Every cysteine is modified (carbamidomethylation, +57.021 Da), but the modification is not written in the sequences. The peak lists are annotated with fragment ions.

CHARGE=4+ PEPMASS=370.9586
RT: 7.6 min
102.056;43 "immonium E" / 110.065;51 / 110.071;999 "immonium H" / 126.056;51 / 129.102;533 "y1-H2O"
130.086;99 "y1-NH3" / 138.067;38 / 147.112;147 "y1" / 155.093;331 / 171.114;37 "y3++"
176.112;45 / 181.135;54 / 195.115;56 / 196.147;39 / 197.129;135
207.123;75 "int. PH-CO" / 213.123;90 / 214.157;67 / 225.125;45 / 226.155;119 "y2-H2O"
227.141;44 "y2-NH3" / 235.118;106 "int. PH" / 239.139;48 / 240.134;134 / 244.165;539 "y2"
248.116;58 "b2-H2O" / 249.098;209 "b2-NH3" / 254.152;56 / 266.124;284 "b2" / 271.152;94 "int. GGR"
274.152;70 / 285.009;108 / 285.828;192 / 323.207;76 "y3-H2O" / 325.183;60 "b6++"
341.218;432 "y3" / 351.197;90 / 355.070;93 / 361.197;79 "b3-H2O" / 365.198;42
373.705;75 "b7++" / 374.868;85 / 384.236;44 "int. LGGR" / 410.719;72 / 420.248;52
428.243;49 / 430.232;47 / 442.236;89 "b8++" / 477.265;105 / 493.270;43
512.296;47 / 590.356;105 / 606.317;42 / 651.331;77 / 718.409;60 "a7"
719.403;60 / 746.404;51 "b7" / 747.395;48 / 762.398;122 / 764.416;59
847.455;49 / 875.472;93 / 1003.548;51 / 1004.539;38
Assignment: HQLGGRPHEKPPK 99%
Chemical formula: C65H105N23O17
Calculated monoisotopic mass: 1479.8059 Da
Mass error: -0.4 ppm
Bonds covered: 7 of 12
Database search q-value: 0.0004
Neutral mass: 1479.805 Da
Residues the ladder does not order: H1-Q2, L3-R6, E9-K10

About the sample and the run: Species in the dataset: Rattus norvegicus and Clonorchis sinensis. Digestion: trypsin. Recorded on LTQ Orbitrap Elite.